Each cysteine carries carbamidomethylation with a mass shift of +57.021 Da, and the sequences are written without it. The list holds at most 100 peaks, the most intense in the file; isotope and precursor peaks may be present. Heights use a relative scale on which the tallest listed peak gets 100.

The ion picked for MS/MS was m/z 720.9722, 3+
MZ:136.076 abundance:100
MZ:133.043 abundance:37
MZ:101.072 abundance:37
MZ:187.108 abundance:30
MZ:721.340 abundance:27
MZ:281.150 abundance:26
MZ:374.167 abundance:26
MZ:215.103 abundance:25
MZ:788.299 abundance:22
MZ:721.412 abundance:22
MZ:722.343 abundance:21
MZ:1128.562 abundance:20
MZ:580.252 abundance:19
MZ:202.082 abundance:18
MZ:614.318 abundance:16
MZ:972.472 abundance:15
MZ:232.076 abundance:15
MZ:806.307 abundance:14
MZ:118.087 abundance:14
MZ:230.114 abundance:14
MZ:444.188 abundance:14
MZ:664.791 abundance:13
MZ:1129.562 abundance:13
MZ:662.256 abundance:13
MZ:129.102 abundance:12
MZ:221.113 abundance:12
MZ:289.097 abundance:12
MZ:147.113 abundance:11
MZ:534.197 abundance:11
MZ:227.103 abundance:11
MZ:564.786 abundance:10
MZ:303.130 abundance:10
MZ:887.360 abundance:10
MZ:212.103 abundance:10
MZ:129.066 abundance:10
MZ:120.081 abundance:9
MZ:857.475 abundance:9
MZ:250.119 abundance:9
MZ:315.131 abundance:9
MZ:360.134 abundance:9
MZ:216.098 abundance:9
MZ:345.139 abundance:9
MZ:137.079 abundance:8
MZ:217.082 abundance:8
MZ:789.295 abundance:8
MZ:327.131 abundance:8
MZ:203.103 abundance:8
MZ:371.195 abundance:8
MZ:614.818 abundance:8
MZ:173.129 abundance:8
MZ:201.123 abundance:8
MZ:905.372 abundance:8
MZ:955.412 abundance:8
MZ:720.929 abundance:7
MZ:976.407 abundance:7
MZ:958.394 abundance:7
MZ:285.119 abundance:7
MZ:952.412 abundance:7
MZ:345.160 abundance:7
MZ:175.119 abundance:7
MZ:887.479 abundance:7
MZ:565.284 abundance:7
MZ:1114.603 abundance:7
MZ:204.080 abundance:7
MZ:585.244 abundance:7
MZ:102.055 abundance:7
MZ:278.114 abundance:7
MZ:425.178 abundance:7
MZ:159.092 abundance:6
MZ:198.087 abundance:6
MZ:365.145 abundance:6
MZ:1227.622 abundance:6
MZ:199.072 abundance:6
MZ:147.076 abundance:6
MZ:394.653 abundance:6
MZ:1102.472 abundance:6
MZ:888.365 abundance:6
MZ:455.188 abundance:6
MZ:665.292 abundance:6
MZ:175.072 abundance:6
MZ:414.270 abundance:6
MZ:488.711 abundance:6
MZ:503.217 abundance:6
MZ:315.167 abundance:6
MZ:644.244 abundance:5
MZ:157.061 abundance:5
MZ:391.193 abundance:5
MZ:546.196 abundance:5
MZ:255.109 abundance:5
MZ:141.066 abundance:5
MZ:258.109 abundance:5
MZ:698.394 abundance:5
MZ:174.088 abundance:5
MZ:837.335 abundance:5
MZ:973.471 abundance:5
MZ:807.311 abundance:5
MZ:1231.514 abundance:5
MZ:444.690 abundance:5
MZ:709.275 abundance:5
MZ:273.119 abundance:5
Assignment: SSQACGAGSVACAGADTQSNYV [very high, 99%]
Modifications: only the fixed ones; Precursor error: +4.6 ppm; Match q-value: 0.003; Source protein: Uncharacterized protein LOC116288607 (LOC116288607, A0A6P8HF99); Location: 383-404; Termini: one end was not made by the enzyme; Stretches of unproven order: G6-A7, G8-S9, C12-N20
Peaks accounted for:
118.087  y1
281.150  y2
175.072  b2
303.130  b3
374.167  b4
534.197  b5
662.256  b7
806.307  b9
905.372  b10
976.407  b11
157.061  b2-H2O
285.119  b3-H2O
644.244  b7-H2O
788.299  b9-H2O
887.360  b10-H2O
147.076  a2
198.087  internal AGS-H2O
216.098  internal AGS
273.119  internal GAGS
289.097  internal ACG
315.131  internal AGAD
315.167  internal AGSV
327.131  internal DTQ-H2O
345.139  internal DTQ
360.134  internal QAC
365.145  internal SNY
101.072  Q immonium
133.043  C(cam) immonium
136.076  Y immonium
137.079  Y immonium 13C
789.295  b9-H2O 13C
807.311  b9 13C
888.365  b10-H2O 13C

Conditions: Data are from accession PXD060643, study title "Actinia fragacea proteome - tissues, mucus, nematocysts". Sampled organism(s): Actinia fragacea. Sample details: extract: SDT buffer protein extract, trypsin digest. Proteins were subjected to digestion with trypsin. Fragmentation was carried out by HCD, with Q Exactive HF as the instrument.